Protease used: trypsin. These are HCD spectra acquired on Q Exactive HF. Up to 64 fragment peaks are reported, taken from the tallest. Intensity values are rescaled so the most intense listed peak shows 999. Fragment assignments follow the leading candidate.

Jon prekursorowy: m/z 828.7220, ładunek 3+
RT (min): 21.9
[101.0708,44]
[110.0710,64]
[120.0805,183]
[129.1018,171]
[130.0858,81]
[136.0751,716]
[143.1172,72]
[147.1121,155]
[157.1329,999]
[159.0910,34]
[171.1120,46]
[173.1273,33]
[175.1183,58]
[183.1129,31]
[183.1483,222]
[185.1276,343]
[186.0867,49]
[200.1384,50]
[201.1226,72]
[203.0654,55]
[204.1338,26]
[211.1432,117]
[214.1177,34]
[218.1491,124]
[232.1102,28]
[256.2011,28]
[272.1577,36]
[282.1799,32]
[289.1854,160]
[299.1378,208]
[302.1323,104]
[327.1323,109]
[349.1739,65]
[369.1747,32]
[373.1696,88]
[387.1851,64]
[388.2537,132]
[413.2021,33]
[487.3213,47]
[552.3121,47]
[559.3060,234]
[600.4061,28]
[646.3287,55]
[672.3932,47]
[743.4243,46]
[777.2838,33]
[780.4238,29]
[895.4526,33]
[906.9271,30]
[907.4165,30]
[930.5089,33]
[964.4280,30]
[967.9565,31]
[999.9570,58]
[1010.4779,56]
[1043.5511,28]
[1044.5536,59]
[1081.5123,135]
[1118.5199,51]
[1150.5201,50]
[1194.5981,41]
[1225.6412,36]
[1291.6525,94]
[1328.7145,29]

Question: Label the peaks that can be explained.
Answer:
y1	147.11
y2	218.15
y3	289.19
y4	388.25
y5	487.32
y6	600.41
y11	1225.64
y16(2+)	906.93
y17(2+)	964.43
y18(2+)	999.96
y21(2+)	1150.52
b2	185.13
b3	272.16
b4	387.19
y1-H2O	129.10
y1-NH3	130.09
y2-H2O	200.14
y2-NH3	201.12
y18-CH4SO(2+)	967.96
y21-CH4SO(2+)	1118.52
b4-H2O	369.17
a2	157.13
internal VA-CO	143.12
internal VA	171.11
internal SD	203.07
internal SDV	302.13
internal SDVA	373.17
immonium H	110.07
immonium F	120.08

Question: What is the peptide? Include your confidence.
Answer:
- AISDVADSESHM(+15.99)SFDEFLVVAAK, near certain, 99%
Likely also present: LSYPIADDLDIYTR [z=2] - y1 175.12, y4 552.31, y6 780.42, y7 895.45, y8 1010.48, y9 1081.51, y10 1194.60, y11 1291.65